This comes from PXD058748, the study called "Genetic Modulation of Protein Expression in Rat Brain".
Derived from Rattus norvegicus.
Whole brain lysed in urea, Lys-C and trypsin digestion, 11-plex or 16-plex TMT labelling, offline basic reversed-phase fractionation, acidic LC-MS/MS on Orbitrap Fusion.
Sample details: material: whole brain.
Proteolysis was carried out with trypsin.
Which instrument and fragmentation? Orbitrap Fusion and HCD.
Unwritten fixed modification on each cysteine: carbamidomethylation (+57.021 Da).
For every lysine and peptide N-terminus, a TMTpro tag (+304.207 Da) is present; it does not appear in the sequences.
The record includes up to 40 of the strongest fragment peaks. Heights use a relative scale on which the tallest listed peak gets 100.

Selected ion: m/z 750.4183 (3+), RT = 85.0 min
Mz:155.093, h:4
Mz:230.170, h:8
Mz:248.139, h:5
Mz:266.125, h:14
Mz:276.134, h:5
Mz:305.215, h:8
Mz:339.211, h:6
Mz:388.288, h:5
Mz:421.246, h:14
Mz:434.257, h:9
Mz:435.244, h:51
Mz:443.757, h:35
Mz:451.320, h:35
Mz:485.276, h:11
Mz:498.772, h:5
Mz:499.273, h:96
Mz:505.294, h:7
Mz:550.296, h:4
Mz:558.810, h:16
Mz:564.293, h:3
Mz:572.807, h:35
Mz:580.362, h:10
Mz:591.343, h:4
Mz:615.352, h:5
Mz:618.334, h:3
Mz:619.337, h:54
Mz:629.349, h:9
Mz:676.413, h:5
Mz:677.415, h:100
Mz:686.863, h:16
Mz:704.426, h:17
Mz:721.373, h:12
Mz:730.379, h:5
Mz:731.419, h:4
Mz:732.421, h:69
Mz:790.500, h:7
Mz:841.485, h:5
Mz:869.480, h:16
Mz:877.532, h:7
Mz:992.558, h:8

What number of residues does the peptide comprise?
The peptide is 14 residues long.

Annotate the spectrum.
y1 +K = 451.320; y2 +E = 580.362; y3 +P = 677.415; y3 2+ = 339.211; y4 +L = 790.500; y5 +S = 877.532; y6 +D = 992.558; b1 +E = 434.257; b2 +A = 505.294; b3 +N = 619.337; b4 +I = 732.421; b5 +H = 869.480; b5 2+ = 435.244; b6 2+ +Q = 499.273; b7 2+ +F = 572.807; b8 2+ +I = 629.349; b9 2+ +D = 686.863; b10 2+ +S = 730.379; b7-NH3 2+ = 564.293; b10-H2O 2+ = 721.373; a3 = 591.343; a4 = 704.426; a5 = 841.485; QF-CO internal = 248.139; HQ internal = 266.125; QF internal = 276.134; tag ion = 305.215

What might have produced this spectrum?
EANIHQFIDSLPEK (confident, 99%)

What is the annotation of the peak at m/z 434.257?
That peak, m/z 434.257, is b1: the first residue (E), charge 1+.

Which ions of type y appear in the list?
y1, y2, y3, y4, y5 and y6.

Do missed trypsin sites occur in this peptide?
None.